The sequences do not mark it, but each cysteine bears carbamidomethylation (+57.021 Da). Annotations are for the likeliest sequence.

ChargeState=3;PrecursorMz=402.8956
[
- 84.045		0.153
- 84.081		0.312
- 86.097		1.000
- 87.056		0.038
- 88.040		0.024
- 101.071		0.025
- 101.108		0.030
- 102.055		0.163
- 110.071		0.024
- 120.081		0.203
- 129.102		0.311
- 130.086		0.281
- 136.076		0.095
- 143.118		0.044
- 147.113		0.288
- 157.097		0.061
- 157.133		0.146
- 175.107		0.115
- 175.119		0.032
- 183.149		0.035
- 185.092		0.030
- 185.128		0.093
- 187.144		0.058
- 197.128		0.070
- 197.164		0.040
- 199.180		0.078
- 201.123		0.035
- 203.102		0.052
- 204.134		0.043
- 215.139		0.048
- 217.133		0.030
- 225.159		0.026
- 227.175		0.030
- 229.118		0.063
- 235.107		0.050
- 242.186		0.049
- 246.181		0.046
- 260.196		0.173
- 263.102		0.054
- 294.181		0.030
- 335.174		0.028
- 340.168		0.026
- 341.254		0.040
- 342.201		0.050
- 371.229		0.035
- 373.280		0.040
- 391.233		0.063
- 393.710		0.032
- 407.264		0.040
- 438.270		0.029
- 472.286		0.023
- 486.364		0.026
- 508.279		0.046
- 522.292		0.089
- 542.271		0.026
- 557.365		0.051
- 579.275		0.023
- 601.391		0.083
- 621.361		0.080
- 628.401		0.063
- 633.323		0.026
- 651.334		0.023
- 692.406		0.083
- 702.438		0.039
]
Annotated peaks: 86.097 imm(L/I), 84.081 imm(K-NH3), 129.102 y1-H2O, 147.113 y1, 130.086 y1-NH3, 120.081 imm(F), 260.196 y2, 102.055 imm(E), 84.045 imm(E-H2O), 522.292 y4, 263.102 int DF, 235.107 int DF-CO, 242.186 b2, 204.134 y3++, 407.264 y3, 341.254 b3, 87.056 imm(N), 101.108 a1, 438.270 b4-NH3, 225.159 b2-NH3, 633.323 y5-H2O, 88.040 imm(D), 651.334 y5
Candidate: KIVNTEDFLK
Reliability: very high
Calculated monoisotopic mass: 1205.6656 Da
Mass error: -0.5 ppm
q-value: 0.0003
Source protein: Isocitrate dehydrogenase [NADP] (Cthe_0285, A3DC45)
Neutral mass: 1205.665 Da
Order not fixed by the main ion series: K1-I2, N4-T5

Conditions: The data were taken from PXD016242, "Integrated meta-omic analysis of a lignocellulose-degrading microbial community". Sample conditions: organism: SEM1b microbial consortium (Ruminiclostridium thermocellum, Coprothermobacter proteolyticus, Methanothermobacter thermautotrophicus and others); material: cells from culture; medium: spruce cellulose medium; time: 18 h. Protease for the digest: trypsin. Run on Q Exactive, fragmented with HCD.